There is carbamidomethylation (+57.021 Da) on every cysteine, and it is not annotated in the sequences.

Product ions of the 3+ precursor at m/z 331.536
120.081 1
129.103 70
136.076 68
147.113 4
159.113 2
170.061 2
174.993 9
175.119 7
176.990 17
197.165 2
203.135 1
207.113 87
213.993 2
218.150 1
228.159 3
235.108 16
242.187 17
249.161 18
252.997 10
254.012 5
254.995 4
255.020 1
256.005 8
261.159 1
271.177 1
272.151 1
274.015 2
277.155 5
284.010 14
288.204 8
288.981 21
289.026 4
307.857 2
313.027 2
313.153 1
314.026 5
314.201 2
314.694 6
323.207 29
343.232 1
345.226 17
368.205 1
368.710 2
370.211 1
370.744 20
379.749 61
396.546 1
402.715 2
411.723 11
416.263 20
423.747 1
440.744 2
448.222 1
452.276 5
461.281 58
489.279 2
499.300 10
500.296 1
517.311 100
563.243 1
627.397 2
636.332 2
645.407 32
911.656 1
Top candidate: AYIKTAGLR, probability 0.99
Modifications: none
Chemical formula: C45H77N13O12
Monoisotopic mass: 991.5815 Da
Matched intensity: 72%
Cleavages seen: 8 of 8
Species: Homo sapiens
Observed mass: 991.586 Da
Order not fixed by the main ion series: none
Peak labels: 136.076: immonium Y, 175.119: y1, 207.113: a2, 235.108: b2, 242.187: int. IK, 249.161: int. YI-CO, 271.177: y2-NH3, 277.155: int. YI, 288.204: y2, 307.857: y8^3, 314.201: y6-H2O^2, 314.694: y6-NH3^2, 323.207: y6^2, 345.226: y3, 370.744: y7-H2O^2, 379.749: y7^2, 416.263: y4, 452.276: y8-H2O^2, 461.281: y8^2, 499.300: y5-H2O, 517.311: y5, 627.397: y6-H2O, 645.407: y6

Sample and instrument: Source organism: Homo sapiens. Protease for the digest: trypsin. Fragmented by HCD.